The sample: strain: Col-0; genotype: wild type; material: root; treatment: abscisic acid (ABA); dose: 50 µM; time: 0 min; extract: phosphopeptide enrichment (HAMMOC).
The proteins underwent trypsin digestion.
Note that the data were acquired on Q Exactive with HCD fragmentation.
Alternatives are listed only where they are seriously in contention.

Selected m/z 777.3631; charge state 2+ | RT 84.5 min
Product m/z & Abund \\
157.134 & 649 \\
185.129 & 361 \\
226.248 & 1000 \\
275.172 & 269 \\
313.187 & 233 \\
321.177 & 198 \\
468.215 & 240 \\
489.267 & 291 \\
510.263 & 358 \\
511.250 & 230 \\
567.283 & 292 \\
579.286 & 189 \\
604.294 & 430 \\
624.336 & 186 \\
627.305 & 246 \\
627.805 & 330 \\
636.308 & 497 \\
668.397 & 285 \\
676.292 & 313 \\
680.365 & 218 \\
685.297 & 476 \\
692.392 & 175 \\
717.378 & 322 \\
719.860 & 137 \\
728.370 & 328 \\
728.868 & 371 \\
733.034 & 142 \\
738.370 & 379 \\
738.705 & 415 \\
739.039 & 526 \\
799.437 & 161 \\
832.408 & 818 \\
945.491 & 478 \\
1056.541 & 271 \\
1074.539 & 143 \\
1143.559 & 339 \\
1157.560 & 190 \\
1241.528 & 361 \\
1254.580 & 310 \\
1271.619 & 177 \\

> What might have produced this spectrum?
AIQS(ph)ELDLDDVQK
Confidence: 99%

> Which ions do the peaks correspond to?
  275.172 y2
  489.267 y4
  604.294 y5
  717.378 y6
  832.408 y7
  945.491 y8
  1074.539 y9
  1241.528 y10
  685.297 y11^2
  185.129 b2
  313.187 b3
  1143.559 y10-H3PO4
  1271.619 y11-H3PO4
  636.308 y11-H3PO4^2
  676.292 y11-H2O^2
  511.250 b5-H3PO4
  624.336 b6-H3PO4
  157.134 a2
  728.370 prec-H3PO4^2
  728.868 prec-H3PO4^2+i

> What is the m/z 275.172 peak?
The ion at m/z 275.172 is y2, corresponding to the last 2 residues (QK), charge 1+.

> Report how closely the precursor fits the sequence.
The calculated m/z equals 777.3584; accordingly, the error equals +6.1 ppm.

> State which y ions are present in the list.
y2, y4, y5, y6, y7, y8, y9, y10 and y11.